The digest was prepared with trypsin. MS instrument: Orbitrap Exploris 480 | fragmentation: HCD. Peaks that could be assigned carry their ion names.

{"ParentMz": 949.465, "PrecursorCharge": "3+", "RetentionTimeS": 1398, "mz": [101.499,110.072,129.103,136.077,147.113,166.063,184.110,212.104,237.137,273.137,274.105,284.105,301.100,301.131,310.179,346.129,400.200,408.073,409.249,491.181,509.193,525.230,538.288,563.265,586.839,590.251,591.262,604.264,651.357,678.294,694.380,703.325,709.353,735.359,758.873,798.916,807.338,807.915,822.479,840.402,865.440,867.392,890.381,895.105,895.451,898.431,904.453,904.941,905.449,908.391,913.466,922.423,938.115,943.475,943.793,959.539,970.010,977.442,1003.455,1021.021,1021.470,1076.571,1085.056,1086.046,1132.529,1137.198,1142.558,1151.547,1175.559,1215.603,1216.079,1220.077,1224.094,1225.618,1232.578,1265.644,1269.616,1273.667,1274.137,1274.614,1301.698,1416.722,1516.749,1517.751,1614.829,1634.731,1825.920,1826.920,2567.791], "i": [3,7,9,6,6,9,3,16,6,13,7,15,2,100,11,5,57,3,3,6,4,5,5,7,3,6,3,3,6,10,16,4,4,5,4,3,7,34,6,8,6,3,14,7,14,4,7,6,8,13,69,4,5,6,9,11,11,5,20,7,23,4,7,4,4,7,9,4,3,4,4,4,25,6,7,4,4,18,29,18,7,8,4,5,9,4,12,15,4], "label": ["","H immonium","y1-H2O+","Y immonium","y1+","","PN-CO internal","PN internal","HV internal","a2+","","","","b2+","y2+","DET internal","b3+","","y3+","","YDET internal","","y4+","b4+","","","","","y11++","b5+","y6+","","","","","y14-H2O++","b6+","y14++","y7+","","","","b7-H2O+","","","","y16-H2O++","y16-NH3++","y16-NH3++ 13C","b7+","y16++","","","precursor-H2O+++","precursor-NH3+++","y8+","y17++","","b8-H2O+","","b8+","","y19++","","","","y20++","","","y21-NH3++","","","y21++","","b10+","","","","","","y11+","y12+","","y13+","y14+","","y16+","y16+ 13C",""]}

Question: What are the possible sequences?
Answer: YHVYDETIPNPTDENVHKGVEVYK
Match confidence: confident, 99%

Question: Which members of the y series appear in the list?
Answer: y1, y2, y3, y4, y6, y7, y8, y11, y12, y13, y14, y16, y17, y19, y20 and y21.